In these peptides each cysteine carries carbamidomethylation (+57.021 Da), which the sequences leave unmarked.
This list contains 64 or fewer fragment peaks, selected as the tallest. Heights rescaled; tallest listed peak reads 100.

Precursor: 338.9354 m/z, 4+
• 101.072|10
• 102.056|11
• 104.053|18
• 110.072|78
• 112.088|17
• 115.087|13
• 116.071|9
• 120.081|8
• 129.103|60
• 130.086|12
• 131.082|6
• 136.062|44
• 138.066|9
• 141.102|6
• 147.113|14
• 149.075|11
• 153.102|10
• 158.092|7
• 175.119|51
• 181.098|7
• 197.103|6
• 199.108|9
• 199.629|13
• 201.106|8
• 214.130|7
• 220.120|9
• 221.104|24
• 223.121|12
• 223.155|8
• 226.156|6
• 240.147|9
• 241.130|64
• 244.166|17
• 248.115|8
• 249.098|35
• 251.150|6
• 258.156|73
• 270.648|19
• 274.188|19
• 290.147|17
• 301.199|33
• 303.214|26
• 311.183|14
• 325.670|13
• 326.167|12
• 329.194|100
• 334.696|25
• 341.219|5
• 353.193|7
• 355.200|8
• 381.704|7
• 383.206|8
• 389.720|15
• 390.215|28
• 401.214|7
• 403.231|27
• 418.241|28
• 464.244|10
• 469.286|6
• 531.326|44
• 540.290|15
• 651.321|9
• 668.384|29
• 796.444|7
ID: TRAPMQHIDRK (confidence 99%)
Elemental formula: C56H97N21O16S
Mass error: -1.3 ppm
Protein: Globin-sensor domain-containing protein (NCU07352, V5IR89)
Protein positions: 12-22
Peak assignments: 147.113 -> y(1); 303.214 -> y(2); 418.241 -> y(3); 531.326 -> y(4); 668.384 -> y(5); 334.696 -> y(5)++; 796.444 -> y(6); 464.244 -> y(7)++; 258.156 -> b(2); 329.194 -> b(3); 129.103 -> y(1)-H2O; 130.086 -> y(1)-NH3; 401.214 -> y(3)-NH3; 389.720 -> y(6)-H2O++; 390.215 -> y(6)-NH3++; 240.147 -> b(2)-H2O; 241.130 -> b(2)-NH3; 311.183 -> b(3)-H2O; 301.199 -> a(3); 223.155 -> int. HI-CO; 251.150 -> int. HI; 101.072 -> imm Q; 104.053 -> imm M; 110.072 -> imm H; 112.088 -> imm R-NH3

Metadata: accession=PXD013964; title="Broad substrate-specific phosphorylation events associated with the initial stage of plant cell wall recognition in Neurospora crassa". Origin (species): Neurospora crassa. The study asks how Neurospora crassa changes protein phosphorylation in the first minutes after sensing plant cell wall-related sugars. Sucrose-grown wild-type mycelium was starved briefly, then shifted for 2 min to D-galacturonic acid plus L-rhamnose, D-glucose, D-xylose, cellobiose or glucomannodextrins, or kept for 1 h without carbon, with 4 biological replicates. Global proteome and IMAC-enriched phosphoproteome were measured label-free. The enzyme used for digestion was trypsin. Note that the instrument was Q Exactive.